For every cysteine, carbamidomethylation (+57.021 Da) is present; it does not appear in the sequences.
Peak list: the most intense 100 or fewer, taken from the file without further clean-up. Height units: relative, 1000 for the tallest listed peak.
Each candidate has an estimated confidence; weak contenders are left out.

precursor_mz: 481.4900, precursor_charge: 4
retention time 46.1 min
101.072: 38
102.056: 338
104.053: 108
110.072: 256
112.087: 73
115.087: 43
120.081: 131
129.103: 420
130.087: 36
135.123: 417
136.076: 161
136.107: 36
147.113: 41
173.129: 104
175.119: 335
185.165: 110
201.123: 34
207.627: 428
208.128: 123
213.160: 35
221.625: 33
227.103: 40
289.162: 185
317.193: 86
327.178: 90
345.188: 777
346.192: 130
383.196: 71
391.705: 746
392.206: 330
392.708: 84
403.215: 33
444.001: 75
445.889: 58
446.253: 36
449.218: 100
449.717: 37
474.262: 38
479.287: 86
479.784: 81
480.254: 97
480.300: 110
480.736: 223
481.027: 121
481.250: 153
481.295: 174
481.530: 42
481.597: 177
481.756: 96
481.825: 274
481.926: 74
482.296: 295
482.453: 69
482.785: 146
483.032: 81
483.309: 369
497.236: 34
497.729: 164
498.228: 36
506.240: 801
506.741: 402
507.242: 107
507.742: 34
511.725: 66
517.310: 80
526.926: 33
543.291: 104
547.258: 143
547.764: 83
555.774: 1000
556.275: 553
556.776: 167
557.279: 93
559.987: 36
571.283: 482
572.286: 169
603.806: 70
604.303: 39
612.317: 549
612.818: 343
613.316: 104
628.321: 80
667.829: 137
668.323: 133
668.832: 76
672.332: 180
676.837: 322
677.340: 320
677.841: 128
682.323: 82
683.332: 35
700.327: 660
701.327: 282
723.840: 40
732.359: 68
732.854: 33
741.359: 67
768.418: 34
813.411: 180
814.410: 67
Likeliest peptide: RTSPEELVNDHARENR
How sure: almost certain
Mods: none
Molecular formula: C77H127N29O29
Mass error: -2.4 ppm
Backbone bonds with an ion: 10 of 15
Neutral mass: 1921.931 Da
Order not shown by the fragments: R1-S3, H11-E14
Interpreted peaks:
175.119 y1
289.162 y2
391.705 y6(2+)
449.218 y7(2+)
506.240 y8(2+)
555.774 y9(2+)
612.317 y10(2+)
676.837 y11(2+)
741.359 y12(2+)
526.926 y13(3+)
345.188 b3
221.625 b4(2+)
571.283 b5
700.327 b6
813.411 b7
628.321 y5-17
383.196 y6-17(2+)
497.236 y8-18(2+)
497.729 y8-17(2+)
547.258 y9-17(2+)
603.806 y10-17(2+)
667.829 y11-18(2+)
732.359 y12-18(2+)
327.178 b3-18
317.193 a3
543.291 a5
672.332 a6
185.165 internal-LV-28
213.160 internal-LV
227.103 internal-PE
102.056 immonium E
110.072 immonium H
112.087 immonium R-17
346.192 b3 iso1
392.206 y6(2+) iso1
392.708 y6(2+) iso2
449.717 y7(2+) iso1
498.228 y8-17(2+) iso1
506.741 y8(2+) iso1
507.242 y8(2+) iso2
507.742 y8(2+) iso3
547.764 y9-17(2+) iso1
556.275 y9(2+) iso1
556.776 y9(2+) iso2
557.279 y9(2+) iso3
572.286 b5 iso1
604.303 y10-17(2+) iso1
612.818 y10(2+) iso1
613.316 y10(2+) iso2
677.340 y11(2+) iso1
677.841 y11(2+) iso2
701.327 b6 iso1
732.854 y12-18(2+) iso1
814.410 b7 iso1

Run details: The sample analysed here came from Homo sapiens. The protein sample was treated with trypsin for digestion. Ion dissociation was performed by HCD.